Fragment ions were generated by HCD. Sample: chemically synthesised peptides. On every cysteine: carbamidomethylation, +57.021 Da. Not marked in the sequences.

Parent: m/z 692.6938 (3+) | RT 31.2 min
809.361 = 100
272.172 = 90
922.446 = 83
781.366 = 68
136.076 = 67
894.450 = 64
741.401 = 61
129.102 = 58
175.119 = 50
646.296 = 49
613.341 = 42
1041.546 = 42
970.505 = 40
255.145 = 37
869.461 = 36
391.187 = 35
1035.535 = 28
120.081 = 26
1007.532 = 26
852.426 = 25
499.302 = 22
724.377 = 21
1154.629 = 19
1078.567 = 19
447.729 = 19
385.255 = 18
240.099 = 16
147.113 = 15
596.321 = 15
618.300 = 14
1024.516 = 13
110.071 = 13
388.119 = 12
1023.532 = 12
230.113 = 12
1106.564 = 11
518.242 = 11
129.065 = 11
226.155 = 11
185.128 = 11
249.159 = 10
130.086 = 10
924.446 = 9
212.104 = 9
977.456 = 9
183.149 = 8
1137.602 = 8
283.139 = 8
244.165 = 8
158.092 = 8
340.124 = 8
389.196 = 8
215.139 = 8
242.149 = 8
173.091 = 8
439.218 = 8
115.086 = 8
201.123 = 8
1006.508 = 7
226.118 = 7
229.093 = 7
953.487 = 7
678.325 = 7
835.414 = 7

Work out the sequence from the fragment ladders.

The precursor sits at m/z 692.6938 with charge 3+, so the neutral mass is 2075.060 Da.

With water plus a proton (19.018) as the starting point, the y ladder from the C-terminus reads:
y1 175.119: +156.101 = R
y2 272.172: +97.053 = P
y3 385.255: +113.083 = L/I
y4 499.302: +114.047 = N
y5 613.341: +114.039 = N
y6 741.401: +128.060 = Q
y7 869.461: +128.060 = Q
y8 970.505: +101.044 = T
y9 1041.546: +71.041 = A
y10 1154.629: +113.083 = L/I
Mass difference, last y ion to MH+: 921.44 = a stretch of undetermined residues

Reading from the N-terminal end, the b series starts at a proton (1.007):
b 389.196: +388.189 = a stretch of undetermined residues
b 518.242: +129.046 = E
b 646.296: +128.054 = Q
b 809.361: +163.065 = Y
b 922.446: +113.085 = L/I
b 1035.535: +113.089 = L/I
b 1106.564: +71.029 = A

Together the steps give [388.189]EQYLLATQQNNLPR, with each open stretch written as its mass. L is written for L/I.

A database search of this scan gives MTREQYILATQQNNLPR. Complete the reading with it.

MTR accounts for the 388.189 gap (calc. 388.189).
Its calculated mass is 2075.058 Da, and the precursor gives 2075.060.

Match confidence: very high, 99%
Interpreted peaks: imm. Y (136.076); y1-NH3 (158.092); internal-AT (173.091); y1 (175.119); internal-LA (185.128); internal-TQ-H2O (212.104); internal-NN (229.093); internal-TQ (230.113); y2-NH3 (255.145); y2 (272.172); y3 (385.255); b3 (389.196); y4 (499.302); b4 (518.242); y5-NH3 (596.321); y5 (613.341); a5 (618.300); b5 (646.296); y6-NH3 (724.377); y6 (741.401); a6 (781.366); b6 (809.361); y7-NH3 (852.426); y7 (869.461); a7 (894.450); b7 (922.446); y8-NH3 (953.487); y8 (970.505); a8 (1007.532); y9-H2O (1023.532); y9-NH3 (1024.516); b8 (1035.535); y9 (1041.546); a9 (1078.567); b9 (1106.564); y10-NH3 (1137.602); y10 (1154.629)